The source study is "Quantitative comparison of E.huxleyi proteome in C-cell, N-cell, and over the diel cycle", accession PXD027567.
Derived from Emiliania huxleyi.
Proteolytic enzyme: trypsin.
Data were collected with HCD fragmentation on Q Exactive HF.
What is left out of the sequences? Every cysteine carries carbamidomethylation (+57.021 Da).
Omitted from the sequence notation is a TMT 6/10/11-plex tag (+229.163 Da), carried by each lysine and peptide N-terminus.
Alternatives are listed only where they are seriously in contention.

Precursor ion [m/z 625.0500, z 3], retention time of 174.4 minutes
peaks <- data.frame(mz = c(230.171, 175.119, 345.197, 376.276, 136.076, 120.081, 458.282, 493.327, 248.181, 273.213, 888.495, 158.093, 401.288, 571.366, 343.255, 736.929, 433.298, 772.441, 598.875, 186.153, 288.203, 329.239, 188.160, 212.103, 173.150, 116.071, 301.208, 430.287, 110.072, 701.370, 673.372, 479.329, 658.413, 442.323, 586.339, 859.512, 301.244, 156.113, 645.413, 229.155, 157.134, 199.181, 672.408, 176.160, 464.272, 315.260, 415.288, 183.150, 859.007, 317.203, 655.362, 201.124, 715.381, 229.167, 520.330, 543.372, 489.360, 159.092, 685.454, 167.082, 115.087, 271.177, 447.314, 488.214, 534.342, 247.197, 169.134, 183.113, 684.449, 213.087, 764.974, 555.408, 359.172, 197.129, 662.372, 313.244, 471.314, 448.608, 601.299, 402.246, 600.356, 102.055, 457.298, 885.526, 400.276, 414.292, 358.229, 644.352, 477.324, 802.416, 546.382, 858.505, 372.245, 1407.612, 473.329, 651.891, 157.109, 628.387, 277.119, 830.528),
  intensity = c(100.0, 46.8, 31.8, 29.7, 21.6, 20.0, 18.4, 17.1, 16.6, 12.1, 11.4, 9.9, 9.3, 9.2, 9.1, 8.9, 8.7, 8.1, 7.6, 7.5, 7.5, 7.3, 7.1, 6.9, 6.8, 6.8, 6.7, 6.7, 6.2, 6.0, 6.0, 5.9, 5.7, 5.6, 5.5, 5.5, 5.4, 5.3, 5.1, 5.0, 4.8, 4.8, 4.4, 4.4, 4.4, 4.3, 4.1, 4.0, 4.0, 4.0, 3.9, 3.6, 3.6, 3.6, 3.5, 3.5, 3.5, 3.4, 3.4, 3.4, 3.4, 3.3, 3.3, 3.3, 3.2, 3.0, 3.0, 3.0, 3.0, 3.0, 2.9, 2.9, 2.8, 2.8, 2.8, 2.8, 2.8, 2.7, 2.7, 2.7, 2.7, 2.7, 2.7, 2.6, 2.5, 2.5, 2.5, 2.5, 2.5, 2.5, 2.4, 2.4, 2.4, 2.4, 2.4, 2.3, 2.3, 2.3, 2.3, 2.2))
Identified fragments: y1 at 175.119, y2 at 288.203, y3 at 401.288, y7 at 888.495, y9++ at 651.891, y11++ at 764.974, b1 at 345.197, b2 at 458.282, b3 at 571.366, b4 at 628.387, b5++ at 493.327, b7++ at 598.875, b8++ at 672.408, b9++ at 736.929, y1-H2O at 157.109, y1-NH3 at 158.093, y2-NH3 at 271.177, a1 at 317.203, a2 at 430.287, a3 at 543.372, internal-PNF at 359.172, internal-PNFE at 488.214, internal-PNFEL at 601.299, immonium E at 102.055, immonium F at 120.081, tag ion at 230.171
Proposed peptide: DLIGKPNFELIR (0.99)
Formula: C81[13C]8H147N19[15N]2O22
Monoisotopic mass: 1872.1239 Da
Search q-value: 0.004
Neutral mass: 1872.128 Da
Residues the ladder does not order: P6-N7